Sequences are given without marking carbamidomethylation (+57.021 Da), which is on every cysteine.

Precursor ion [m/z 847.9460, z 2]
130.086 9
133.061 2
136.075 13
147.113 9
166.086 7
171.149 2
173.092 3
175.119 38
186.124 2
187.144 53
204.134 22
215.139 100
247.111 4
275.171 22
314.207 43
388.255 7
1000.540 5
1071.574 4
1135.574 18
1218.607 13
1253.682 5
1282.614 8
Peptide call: TLVVM(+15.99)ANTGEM(+15.99)KLAGK
Conf.: secure
Modified residues: oxidation on M5 and oxidation on M11 | Monoisotopic mass: 1693.8743 Da | Explained intensity: 82% | Bonds covered: 8 of 15 | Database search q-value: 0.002
Annotated peaks: 130.086 = y1-NH3, 147.113 = y1, 186.124 = y2-H2O, 187.144 = a2, 204.134 = y2, 215.139 = b2, 247.111 = internal VM(+15.99), 275.171 = y3, 314.207 = b3, 388.255 = y4, 1000.540 = y10-CH4SO, 1071.574 = y11-CH4SO, 1135.574 = y11, 1218.607 = y12-CH4SO, 1282.614 = y12

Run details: For digestion, trypsin was used. Analysis was carried out on Q Exactive.